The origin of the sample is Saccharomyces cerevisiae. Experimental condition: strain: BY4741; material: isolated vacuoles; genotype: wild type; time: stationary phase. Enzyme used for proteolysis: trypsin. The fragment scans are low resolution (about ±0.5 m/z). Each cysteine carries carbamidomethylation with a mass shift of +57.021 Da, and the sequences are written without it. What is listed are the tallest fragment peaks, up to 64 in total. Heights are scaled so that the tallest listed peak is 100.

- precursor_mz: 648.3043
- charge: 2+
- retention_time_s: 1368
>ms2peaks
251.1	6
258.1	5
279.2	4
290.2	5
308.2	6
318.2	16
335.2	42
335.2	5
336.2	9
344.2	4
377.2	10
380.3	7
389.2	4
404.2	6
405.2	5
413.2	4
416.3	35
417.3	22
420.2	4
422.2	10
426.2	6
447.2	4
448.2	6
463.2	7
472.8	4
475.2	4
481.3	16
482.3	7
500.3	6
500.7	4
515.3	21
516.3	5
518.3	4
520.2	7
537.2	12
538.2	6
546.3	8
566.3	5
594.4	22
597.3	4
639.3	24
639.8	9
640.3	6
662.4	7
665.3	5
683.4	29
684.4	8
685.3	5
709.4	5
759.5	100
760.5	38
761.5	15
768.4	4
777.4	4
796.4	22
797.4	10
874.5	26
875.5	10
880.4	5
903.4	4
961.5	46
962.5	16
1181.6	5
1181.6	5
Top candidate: NGYSDPFVHIF - 0.99
Calculated mass: 1294.5982 Da
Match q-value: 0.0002
Taxon: Saccharomyces cerevisiae
Measured neutral mass: 1294.594 Da
Order taken from the database: G2-Y3, I10-F11
Ion assignments: y2 (279.2) | y3 (416.3) | y4 (515.3) | y5 (662.4) | y6 (759.5) | y6++ (380.3) | y7 (874.5) | y8 (961.5) | y8++ (481.3) | y10 (1181.6) | b3 (335.2) | b4 (422.2) | b5 (537.2) | b8 (880.4) | b3-NH3 (318.2) | b4-H2O (404.2) | b5-NH3 (520.2) | precursor-H2O++ (639.3) | y4 isotope (516.3) | y6 isotope (760.5) | y7 isotope (875.5) | y8 isotope (962.5)